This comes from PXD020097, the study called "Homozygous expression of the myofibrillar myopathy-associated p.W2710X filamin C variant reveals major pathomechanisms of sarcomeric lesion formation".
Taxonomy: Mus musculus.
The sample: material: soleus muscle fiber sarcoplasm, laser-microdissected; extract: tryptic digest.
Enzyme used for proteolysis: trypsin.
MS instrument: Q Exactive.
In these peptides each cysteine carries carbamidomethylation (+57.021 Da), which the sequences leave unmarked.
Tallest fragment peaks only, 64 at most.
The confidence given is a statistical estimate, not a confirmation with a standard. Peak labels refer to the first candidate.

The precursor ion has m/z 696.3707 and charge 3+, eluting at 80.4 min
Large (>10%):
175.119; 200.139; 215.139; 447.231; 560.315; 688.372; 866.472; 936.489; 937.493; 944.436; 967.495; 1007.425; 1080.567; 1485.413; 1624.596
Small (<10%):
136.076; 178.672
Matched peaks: y1 = 175.119, y4 = 447.231, y5 = 560.315, y6 = 688.372, y8 = 936.489, b9 = 967.495, b10 = 1080.567, immonium Y = 136.076, y8 13C = 937.493
Best candidate: KYGISFVDGLATFQISNAR
Probability correct: 0.90
Molecular formula: C95H147N25O28 | Error: +2.6 ppm | Share of listed intensity explained: 73% | Cleavages seen: 7 of 18 | Source protein: Titin (Ttn, A2ASS6) | Species: Mus musculus | Measured neutral mass: 2086.090 Da | Order taken from the database: K1-G9, T12-F13, S16-A18